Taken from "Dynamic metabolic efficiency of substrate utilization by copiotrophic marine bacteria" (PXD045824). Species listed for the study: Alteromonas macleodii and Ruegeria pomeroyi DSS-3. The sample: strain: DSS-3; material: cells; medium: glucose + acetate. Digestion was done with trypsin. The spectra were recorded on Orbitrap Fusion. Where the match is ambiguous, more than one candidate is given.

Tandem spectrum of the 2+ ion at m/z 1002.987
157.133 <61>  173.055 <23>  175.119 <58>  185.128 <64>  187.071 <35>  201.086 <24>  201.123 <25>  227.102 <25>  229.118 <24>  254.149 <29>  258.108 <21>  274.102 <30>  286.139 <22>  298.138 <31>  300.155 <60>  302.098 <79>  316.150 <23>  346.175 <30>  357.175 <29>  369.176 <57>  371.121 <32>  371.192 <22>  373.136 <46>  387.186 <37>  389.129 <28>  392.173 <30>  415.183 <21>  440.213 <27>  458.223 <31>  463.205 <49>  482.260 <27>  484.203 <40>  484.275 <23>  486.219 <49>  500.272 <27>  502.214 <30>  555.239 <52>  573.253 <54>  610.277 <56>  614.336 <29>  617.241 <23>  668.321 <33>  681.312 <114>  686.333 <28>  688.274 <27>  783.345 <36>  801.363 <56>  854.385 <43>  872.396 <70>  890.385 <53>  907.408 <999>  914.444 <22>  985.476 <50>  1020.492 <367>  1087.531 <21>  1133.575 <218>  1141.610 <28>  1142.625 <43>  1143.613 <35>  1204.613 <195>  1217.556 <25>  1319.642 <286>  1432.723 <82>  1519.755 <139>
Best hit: ALDGESLDALLPEAFANCR
Est. probability: 99%
Mods: none; Molecular formula: C86H137N23O30S; Bonds covered: 15 of 18; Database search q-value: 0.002; Protein's organism: Ruegeria pomeroyi
Peak annotations:
a2: 157.133
int. DG: 173.055
y1: 175.119
b2: 185.128
int. GE: 187.071
int. EA: 201.086
int. SL: 201.123
int. PE: 227.102
int. LD: 229.118
int. GES: 274.102
int. LDG: 286.139
int. PEA: 298.138
b3: 300.155
int. DGE: 302.098
int. SLD: 316.150
b4: 357.175
int. GESL: 387.186
int. DGES: 389.129
y3: 392.173
int. LDGE: 415.183
a5: 458.223
y4: 463.205
b5: 486.219
b6-H2O: 555.239
b6: 573.253
y5: 610.277
b7-H2O: 668.321
y6: 681.312
b7: 686.333
b8-H2O: 783.345
b8: 801.363
b9-H2O: 854.385
b9: 872.396
y8-NH3: 890.385
y8: 907.408
b10: 985.476
y9: 1020.492
y10: 1133.575
y11: 1204.613
y12: 1319.642
y13: 1432.723
y14: 1519.755